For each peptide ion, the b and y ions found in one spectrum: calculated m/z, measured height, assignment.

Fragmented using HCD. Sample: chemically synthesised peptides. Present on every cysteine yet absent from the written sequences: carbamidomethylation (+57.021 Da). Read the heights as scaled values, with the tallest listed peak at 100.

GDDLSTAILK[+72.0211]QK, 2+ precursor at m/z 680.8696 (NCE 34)
288.083 100 "b3"
960.572 72 "y8"
475.287 59 "y3"
588.372 51 "y4"
873.540 48 "y7"
772.493 38 "y6"
701.456 35 "y5"
173.056 29 "b2"
275.171 18 "y2"
147.113 7 "y1"
401.167 7 "b4"
488.199 4 "b5"
660.284 3 "b7"

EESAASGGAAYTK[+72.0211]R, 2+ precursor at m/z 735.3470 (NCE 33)
982.495 100 "y9"
895.463 69 "y8"
1053.532 50 "y10"
838.442 25 "y7"
710.383 24 "y5"
1211.601 20 "y12"
639.346 17 "y4"
1124.569 14 "y11"
476.283 14 "y3"
175.119 14 "y1"
259.092 13 "b2"
781.420 13 "y6"
346.124 9 "b3"
375.235 5 "y2"
417.162 4 "b4"
488.199 2 "b5"
575.231 1 "b6"
760.311 1 "b9"

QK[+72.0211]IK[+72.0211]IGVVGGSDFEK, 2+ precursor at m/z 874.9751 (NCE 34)
994.484 100 "y10"
739.326 57 "y7"
329.182 48 "b2"
1107.568 48 "y11"
838.394 44 "y8"
1307.684 36 "y12"
442.266 28 "b3"
1420.768 26 "y13"
423.224 16 "y3"
147.113 14 "y1"
682.304 13 "y6"
937.463 12 "y9"
642.382 12 "b4"
276.155 8 "y2"
538.251 8 "y4"
625.283 7 "y5"

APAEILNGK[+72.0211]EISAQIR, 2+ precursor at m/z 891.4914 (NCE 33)
1187.638 100 "y10"
1300.722 94 "y11"
1073.595 71 "y9"
369.177 56 "b4"
169.097 30 "b2"
574.331 29 "y5"
816.457 29 "y7"
1413.806 29 "y12"
482.261 26 "b5"
687.415 19 "y6"
1016.573 18 "y8"
240.134 16 "b3"
1613.886 15 "y14"
1542.849 12 "y13"
175.119 12 "y1"
487.299 8 "y4"
595.345 8 "b6"
416.262 6 "y3"
288.203 6 "y2"
709.388 5 "b7"
855.973 3 "y15 2+"
966.525 2 "b9"
766.409 2 "b8"
1095.568 1 "b10"
1208.652 1 "b11"

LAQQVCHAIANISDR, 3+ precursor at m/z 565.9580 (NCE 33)
675.342 100 "y6"
175.119 64 "y1"
859.463 64 "y8"
788.426 56 "y7"
791.891 49 "y14 2+"
604.305 43 "y5"
996.522 40 "y9"
1156.553 39 "y10"
185.128 37 "b2"
377.178 30 "y3"
578.780 25 "y10 2+"
498.765 22 "y9 2+"
490.262 19 "y4"
692.344 18 "y12 2+"
1255.621 18 "y11"
628.314 16 "y11 2+"
756.373 12 "y13 2+"
908.441 8 "b8"
313.187 6 "b3"
837.404 5 "b7"
1383.680 4 "y12"
454.724 4 "b8 2+"
338.175 3 "y6 2+"
441.246 2 "b4"
419.205 2 "b7 2+"
1021.525 2 "b9"
290.146 2 "y2"

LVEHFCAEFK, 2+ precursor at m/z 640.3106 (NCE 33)
294.181 100 "y2"
147.113 79 "y1"
494.261 29 "y4"
786.360 28 "b6"
986.440 26 "b8"
857.397 22 "b7"
423.224 13 "y3"
213.160 5 "b2"

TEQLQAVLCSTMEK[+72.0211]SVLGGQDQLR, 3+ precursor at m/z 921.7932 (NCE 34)
773.390 100 "y7"
886.474 67 "y8"
1072.575 28 "y10"
716.369 26 "y6"
175.119 20 "y1"
359.156 20 "b3"
416.262 17 "y3"
985.543 16 "y9"
671.336 11 "b6"
472.240 11 "b4"
770.404 10 "b7"
1272.691 10 "y11"
231.098 8 "b2"
531.289 8 "y4"
288.203 8 "y2"
883.488 7 "b8"
1401.733 6 "y12"
600.299 5 "b5"
1203.112 3 "y21 2+"
1231.599 3 "b11"
1532.774 2 "y13"
995.995 2 "b17 2+"

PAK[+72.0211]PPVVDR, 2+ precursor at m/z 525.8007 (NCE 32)
682.388 100 "y6"
369.213 52 "b3"
585.336 17 "y5"
175.119 15 "y1"
341.698 14 "y6 2+"
441.756 11 "y7 2+"
882.504 10 "y7"
169.097 10 "b2"
953.541 8 "y8"
466.266 3 "b4"
488.283 2 "y4"
293.171 2 "y5 2+"
290.146 1 "y2"
477.274 1 "y8 2+"
662.387 1 "b6"
563.319 1 "b5"
876.483 1 "b8"
761.456 1 "b7"